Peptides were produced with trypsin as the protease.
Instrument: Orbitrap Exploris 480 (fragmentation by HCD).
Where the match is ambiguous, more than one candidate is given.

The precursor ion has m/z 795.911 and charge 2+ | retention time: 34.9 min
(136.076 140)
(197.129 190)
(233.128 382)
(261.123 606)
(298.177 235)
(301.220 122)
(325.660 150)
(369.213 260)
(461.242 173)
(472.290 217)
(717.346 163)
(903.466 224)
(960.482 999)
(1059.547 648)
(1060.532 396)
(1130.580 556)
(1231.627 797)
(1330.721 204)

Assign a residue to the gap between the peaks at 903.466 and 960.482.
The gap equals 57.016 and corresponds to glycine (G), which has a residue mass of 57.021.

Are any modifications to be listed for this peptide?
None to report.

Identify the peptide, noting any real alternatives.
#1 YPVTAVGSVAEDNLR	99%

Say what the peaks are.
136.08,immonium Y
197.13,int PV
233.13,a(2)
261.12,b(2)
298.18,int PVT
369.21,int PVTA
461.24,b(4)
717.35,y(6)
903.47,y(8)
960.48,y(9)
1059.55,y(10)
1130.58,y(11)
1231.63,y(12)
1330.72,y(13)

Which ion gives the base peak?
m/z 960.482 = y(9); the last 9 residues (GSVAEDNLR), charge 1+.

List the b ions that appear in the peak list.
b2 and b4.